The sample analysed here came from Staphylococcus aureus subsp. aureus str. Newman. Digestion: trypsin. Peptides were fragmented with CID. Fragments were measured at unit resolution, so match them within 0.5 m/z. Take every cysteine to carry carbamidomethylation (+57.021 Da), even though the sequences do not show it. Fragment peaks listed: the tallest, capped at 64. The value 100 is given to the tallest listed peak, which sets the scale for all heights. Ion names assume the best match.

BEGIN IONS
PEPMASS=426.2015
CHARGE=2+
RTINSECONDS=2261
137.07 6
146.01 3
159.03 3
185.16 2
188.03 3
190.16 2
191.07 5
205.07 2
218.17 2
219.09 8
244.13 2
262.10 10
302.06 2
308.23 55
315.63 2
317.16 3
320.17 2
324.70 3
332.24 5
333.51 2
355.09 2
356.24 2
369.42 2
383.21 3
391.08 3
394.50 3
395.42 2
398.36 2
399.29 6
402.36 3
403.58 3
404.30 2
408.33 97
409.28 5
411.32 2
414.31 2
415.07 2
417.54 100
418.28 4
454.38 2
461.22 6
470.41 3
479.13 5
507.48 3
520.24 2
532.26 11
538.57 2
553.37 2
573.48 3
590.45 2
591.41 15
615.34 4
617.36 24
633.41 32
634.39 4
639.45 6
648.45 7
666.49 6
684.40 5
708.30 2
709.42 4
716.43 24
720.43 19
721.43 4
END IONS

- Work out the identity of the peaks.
  185.16,y(1)
332.24,y(2)
461.22,y(3)
532.26,y(4)
633.41,y(5)
720.43,y(6)
219.09,b(2)
520.24,b(5)
615.34,y(5)-H2O
308.23,y(5)-H2O++
191.07,a(2)
417.54,prec-H2O++
634.39,y(5) isotope
721.43,y(6) isotope

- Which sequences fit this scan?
  MSTAEFR[+10.0083]
Estimated confidence: 99%

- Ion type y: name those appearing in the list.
  y1, y2, y3, y4, y5 and y6.

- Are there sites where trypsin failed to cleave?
  No missed cleavages.